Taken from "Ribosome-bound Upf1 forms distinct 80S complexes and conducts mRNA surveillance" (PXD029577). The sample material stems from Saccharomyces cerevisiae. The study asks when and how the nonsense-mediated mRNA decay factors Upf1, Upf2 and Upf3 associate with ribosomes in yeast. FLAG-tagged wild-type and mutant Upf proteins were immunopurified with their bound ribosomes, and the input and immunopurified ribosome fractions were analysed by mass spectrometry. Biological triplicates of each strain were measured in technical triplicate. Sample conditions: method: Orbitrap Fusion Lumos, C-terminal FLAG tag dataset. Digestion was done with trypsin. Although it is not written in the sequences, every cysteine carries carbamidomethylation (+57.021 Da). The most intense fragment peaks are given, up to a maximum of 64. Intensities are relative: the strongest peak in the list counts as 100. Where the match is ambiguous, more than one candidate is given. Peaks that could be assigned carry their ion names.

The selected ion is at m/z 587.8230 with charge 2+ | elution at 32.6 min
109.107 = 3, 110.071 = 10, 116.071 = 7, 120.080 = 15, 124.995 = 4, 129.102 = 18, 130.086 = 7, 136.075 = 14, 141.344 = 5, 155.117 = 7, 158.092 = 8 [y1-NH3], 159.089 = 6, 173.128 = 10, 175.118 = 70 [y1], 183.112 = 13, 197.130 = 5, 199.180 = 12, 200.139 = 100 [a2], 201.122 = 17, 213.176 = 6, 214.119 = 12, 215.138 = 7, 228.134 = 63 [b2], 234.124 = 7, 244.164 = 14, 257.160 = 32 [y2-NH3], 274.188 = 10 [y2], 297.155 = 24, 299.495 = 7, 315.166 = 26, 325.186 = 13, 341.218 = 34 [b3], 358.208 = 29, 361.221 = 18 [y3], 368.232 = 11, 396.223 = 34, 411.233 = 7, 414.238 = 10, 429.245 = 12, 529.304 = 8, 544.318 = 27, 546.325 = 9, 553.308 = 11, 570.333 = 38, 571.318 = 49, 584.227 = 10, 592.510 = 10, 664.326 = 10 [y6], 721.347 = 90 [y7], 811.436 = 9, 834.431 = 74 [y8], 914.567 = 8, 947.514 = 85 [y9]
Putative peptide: NILLGSTDSVR
Match probability: 0.99
Not ruled out: none
Calculated mass: 1173.6354 Da
Backbone bonds with an ion: 7 of 10
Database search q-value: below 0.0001
Source protein: Alpha-factor-transporting ATPase (STE6, P12866)
Position in protein: 452-462